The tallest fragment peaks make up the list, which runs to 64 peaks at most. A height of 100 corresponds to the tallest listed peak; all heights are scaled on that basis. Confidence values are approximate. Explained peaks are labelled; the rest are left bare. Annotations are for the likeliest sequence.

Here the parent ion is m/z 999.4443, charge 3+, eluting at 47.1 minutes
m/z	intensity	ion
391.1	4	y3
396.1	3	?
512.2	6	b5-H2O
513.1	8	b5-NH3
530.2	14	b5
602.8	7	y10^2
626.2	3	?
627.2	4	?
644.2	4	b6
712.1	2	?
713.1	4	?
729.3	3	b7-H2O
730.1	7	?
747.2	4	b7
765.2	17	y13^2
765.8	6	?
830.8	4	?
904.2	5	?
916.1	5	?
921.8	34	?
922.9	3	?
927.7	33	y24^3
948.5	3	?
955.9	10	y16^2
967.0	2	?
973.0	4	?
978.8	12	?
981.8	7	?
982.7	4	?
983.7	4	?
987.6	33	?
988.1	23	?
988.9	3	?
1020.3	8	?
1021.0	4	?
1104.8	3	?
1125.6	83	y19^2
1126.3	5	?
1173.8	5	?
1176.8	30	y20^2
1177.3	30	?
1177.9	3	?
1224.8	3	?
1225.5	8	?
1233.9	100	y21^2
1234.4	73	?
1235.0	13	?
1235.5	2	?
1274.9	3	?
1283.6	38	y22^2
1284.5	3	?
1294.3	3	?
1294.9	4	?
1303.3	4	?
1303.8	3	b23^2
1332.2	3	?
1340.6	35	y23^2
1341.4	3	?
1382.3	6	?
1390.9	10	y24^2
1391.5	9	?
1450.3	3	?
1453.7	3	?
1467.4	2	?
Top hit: TNTNVNCPIECFMPLDVQADREDSRE
Posterior probability: 99%
PTMs: none; Elemental formula: C122H194N36O46S3; Explained intensity: 52%; Backbone bonds with an ion: 10 of 25; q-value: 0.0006; Observed mass: 2995.311 Da; Order not shown by the fragments: T1-N2, P8-E10, C11-M13, P14-D16, V17-D23, S24-E26

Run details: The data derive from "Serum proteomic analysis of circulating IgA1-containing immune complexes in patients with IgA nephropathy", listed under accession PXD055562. Organism of origin: Homo sapiens. Peptides were generated by digestion with trypsin. The instrument in this experiment was LTQ Orbitrap Velos. Fragment m/z values are accurate only to about 0.5.